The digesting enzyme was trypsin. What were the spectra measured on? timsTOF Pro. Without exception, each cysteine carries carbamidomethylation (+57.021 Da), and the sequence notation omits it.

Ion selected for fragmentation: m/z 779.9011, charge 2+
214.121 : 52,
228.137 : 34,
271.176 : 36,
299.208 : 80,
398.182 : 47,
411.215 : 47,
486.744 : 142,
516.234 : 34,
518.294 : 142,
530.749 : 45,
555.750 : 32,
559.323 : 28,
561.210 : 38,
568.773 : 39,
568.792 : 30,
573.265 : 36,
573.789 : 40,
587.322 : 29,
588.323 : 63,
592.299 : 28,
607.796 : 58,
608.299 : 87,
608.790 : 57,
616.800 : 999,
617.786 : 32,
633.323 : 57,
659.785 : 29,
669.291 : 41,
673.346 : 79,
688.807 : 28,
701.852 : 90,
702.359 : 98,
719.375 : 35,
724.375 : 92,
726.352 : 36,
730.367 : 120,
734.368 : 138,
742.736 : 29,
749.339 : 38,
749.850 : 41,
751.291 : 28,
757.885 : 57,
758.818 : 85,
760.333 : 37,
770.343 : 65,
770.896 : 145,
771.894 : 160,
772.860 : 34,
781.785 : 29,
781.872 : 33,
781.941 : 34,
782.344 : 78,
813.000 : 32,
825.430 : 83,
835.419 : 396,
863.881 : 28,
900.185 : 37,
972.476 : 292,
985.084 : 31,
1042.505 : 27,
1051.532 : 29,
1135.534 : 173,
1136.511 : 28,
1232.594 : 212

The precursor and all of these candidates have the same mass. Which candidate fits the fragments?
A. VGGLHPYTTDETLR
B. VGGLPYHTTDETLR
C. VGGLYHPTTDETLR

Which one? B, VGGLPYHTTDETLR. b and y ions matched: 12 for A, 16 for B and 12 for C.

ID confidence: firm
Interpreted peaks: 616.80 = y10++, 835.42 = y7, 972.48 = y8, 1232.59 = y10, 1135.53 = y9, 770.90 = prec-H2O++, 486.74 = y8++, 518.29 = y4, 734.37 = y6, 730.37 = y13++, 702.36 = y12++ iso1, 724.38 = b7, 701.85 = y12++, 825.43 = b8, 673.35 = y11++, 607.80 = y10-H2O++, 633.32 = y5, 214.12 = b3, 398.18 = internal-PYH, 271.18 = y2-NH3, 228.14 = internal-GGL, 587.32 = b6, 559.32 = a6